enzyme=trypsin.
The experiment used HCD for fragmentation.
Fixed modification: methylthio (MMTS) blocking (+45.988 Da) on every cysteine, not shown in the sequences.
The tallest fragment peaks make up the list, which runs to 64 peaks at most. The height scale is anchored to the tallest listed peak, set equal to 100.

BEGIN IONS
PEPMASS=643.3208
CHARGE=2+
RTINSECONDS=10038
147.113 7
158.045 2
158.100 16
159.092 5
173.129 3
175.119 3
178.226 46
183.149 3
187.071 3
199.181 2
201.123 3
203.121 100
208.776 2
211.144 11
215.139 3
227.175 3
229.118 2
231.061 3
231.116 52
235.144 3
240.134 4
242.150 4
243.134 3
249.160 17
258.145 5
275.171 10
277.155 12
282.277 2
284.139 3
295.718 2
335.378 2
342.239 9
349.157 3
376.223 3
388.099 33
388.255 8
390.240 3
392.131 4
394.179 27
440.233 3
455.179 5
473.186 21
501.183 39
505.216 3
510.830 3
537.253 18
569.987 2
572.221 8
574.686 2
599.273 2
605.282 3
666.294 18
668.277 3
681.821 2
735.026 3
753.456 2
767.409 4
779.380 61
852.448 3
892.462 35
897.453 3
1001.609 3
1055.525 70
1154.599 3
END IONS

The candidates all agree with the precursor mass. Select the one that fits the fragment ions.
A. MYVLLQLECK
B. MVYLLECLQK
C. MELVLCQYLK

MVYLLECLQK, choice B. Ion types: b and y; matched: 6 for A, 11 for B and 2 for C.

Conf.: confident
Labelled peaks: {"147.11": "y1", "199.18": "internal LL-CO", "203.12": "a2", "215.14": "internal LE-CO", "227.18": "internal LL", "231.12": "b2", "242.15": "internal LQ", "243.13": "internal LE", "249.16": "internal YL-CO", "258.15": "y2-NH3", "275.17": "y2", "277.16": "internal YL", "376.22": "internal VYL", "388.26": "y3", "390.24": "internal YLL", "392.13": "internal LEC", "394.18": "b3", "505.22": "internal LLEC", "537.25": "y4", "666.29": "y5", "779.38": "y6", "892.46": "y7", "1055.53": "y8", "1154.60": "y9"}